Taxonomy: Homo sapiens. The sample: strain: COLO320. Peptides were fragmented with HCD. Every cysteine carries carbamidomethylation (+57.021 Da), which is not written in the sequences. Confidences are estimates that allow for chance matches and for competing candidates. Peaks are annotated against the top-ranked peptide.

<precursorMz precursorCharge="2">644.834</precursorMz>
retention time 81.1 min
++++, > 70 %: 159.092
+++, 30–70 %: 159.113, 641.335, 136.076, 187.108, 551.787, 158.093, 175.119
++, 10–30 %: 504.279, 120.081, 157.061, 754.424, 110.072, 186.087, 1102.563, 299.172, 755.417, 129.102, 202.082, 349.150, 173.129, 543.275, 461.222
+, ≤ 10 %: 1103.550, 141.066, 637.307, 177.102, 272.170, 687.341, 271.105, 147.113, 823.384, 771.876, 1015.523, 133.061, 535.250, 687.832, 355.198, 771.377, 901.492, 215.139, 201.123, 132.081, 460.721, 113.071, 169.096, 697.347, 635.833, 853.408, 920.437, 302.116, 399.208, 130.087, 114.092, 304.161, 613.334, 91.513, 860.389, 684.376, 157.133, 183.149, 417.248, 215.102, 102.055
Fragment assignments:
y1: 175.119
y2: 304.161
y3: 417.248
y4: 504.279
y5: 641.335
y6: 754.424
y7: 901.492
y8: 1015.523
y9: 1102.563
y9++: 551.787
b2: 187.108
b5: 535.250
y1-NH3: 158.093
y9-NH3++: 543.275
b2-H2O: 169.096
a2: 159.113
prec-H2O++: 635.833
int(SL-CO): 173.129
int(SL): 201.123
int(SN): 202.082
int(SNF): 349.150
imm. E: 102.055
imm. H: 110.072
imm. F: 120.081
Likeliest peptide: SVSNFLHSLER, probability 99%
Modifications: none
Formula: C56H89N17O18
Matched intensity: 51%
Bonds covered: 9 of 10
Protein: Acetyl-CoA carboxylase 1 (ACACA, Q13085)
Residues: 647-657
Organism: Homo sapiens